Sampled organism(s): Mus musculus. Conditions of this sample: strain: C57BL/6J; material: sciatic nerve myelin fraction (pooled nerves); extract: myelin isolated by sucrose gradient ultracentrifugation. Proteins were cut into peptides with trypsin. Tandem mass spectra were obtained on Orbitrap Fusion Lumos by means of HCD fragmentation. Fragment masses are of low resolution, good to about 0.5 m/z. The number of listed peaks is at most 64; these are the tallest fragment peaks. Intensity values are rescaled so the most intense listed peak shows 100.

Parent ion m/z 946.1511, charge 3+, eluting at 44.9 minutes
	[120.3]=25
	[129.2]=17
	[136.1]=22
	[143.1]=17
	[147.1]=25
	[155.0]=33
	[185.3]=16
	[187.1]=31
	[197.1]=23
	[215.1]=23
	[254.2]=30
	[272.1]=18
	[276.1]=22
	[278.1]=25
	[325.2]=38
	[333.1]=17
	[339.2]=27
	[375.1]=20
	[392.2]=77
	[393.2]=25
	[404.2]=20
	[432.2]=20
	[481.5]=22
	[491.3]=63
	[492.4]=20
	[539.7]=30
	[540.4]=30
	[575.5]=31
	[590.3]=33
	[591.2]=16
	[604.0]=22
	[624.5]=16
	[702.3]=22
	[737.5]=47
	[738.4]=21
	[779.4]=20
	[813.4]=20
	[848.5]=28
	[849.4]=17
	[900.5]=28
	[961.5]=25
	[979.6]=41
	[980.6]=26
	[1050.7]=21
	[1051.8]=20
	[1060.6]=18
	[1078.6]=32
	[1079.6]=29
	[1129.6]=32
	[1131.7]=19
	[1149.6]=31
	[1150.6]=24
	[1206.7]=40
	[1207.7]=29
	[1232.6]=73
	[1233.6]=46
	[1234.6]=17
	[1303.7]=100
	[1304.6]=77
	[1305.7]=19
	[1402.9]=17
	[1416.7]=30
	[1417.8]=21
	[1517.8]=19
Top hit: VGFQSFLSLVAGLTIACNDYFVVNMK (confidence 99%)
Modified residues: none
Chemical formula: C131H202N30O36S2
Calculated monoisotopic mass: 2835.4339 Da
Precursor error: -0.9 ppm
Backbone bonds with an ion: 18 of 25
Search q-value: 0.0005
Protein: Protein S100-A10 (S100a10, P08207)
Measured neutral mass: 2835.431 Da
Stretches of unproven order: V1-Q4, S5-L7, S8-L9, N18-D19
Annotation: 129.2 a2 or y1-H2O, 136.1 imm. Y, 147.1 y1, 276.1 a3, 278.1 y2, 375.1 y3-NH3, 392.2 y3, 393.2 y3 13C, 432.2 b4, 491.3 y4, 492.4 y4 13C, 575.5 b11^2+, 590.3 y5, 591.2 y5 13C, 604.0 b12^2+, 737.5 y6, 738.4 y6 13C, 779.4 b7, 848.5 b8-H2O, 900.5 y7, 961.5 b9-H2O, 979.6 b9, 980.6 b9 13C, 1050.7 b20^2+, 1060.6 b10-H2O, 1078.6 b10, 1129.6 y9, 1131.7 b11-H2O, 1149.6 b11, 1150.6 b11 13C, 1206.7 b12, 1207.7 b12 13C, 1232.6 y10, 1233.6 y10 13C, 1303.7 y11, 1304.6 y11 13C, 1416.7 y12, 1417.8 y12 13C, 1517.8 y13